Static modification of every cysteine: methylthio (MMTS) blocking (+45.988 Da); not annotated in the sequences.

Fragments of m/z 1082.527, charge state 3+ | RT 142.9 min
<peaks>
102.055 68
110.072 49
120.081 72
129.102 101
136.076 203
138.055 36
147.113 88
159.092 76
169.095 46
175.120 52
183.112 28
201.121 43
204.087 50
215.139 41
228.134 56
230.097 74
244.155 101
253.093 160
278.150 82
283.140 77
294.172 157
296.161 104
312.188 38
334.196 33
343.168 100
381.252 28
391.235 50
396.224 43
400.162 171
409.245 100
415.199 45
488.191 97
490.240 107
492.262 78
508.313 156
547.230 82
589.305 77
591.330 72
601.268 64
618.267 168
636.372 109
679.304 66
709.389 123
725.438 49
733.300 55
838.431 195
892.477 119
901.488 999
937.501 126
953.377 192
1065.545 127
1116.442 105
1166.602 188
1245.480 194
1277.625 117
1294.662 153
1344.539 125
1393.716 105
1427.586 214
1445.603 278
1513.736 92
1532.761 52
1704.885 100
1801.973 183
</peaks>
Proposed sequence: DHFFANGYYEVTPPTLVQTQVEGGSTLFK
Confidence: 0.99
Also possible: none
Modified residues: none
Theoretical neutral mass: 3244.5717 Da
Matched intensity: 59%
Bond coverage: 13 of 28
Residues whose order the peaks leave open: D1-H2, N6-T12, P13-L16, T19-Q20, G23-S25, T26-F28
Peak annotations:
147.113  y1
508.313  y4
709.389  y7
838.431  y8
937.501  y9
1166.602  y11
1294.662  y12
1393.716  y13
1801.973  y17
901.488  y17²⁺
253.093  b2
400.162  b3
547.230  b4
618.267  b5
129.102  y1-H2O
1277.625  y12-NH3
892.477  y17-H2O²⁺
1427.586  b12-NH3
215.139  int. TL
228.134  int. VQ
278.150  int. TPP-H2O
296.161  int. TPP
409.245  int. PPTL
636.372  int. PPTLVQ
102.055  imm E
110.072  imm H
120.081  imm F
136.076  imm Y

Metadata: The sample was sourced from Gallus gallus. The sample: strain: specific-pathogen-free White Leghorn; material: spleen; time: 4 days post-infection. Proteins were subjected to digestion with trypsin. What were the spectra measured on? Q Exactive.